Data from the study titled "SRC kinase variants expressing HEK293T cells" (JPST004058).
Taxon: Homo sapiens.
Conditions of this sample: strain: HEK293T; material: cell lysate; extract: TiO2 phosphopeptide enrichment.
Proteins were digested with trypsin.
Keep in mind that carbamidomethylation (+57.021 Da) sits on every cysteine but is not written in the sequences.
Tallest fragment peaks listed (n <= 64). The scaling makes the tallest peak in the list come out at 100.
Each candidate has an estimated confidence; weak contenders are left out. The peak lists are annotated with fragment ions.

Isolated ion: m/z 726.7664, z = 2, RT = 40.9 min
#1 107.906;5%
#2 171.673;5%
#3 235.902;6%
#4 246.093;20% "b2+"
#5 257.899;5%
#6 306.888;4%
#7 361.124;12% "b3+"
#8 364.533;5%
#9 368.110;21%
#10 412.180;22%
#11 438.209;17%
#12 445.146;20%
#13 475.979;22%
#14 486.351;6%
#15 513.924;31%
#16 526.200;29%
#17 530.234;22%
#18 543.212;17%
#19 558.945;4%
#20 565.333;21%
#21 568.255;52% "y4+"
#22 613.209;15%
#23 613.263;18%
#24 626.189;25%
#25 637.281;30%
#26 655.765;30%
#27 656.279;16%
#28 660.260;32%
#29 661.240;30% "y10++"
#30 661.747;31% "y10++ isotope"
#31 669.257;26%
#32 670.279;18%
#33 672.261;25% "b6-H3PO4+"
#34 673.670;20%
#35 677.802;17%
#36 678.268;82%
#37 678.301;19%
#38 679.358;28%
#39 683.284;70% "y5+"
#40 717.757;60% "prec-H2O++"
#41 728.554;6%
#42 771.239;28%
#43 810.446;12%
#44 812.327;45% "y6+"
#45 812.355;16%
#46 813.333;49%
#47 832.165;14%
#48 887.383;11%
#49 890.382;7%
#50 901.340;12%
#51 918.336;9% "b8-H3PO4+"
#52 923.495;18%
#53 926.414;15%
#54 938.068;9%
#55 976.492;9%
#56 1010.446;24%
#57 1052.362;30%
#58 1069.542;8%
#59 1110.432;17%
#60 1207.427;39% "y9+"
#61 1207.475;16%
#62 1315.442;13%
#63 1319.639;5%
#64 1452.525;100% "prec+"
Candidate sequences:
  MNDS(ph)LEDMFDR [secure]
Modified residues: phosphorylation on S4
Molecular formula: C55H86N15O25PS2
Calculated monoisotopic mass: 1451.5098 Da
Precursor error: +5.8 ppm
Cleavages seen: 6 of 10
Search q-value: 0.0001
Protein's organism: Homo sapiens
Neutral mass: 1451.518 Da
Order taken from the database: S4-L5, M8-R11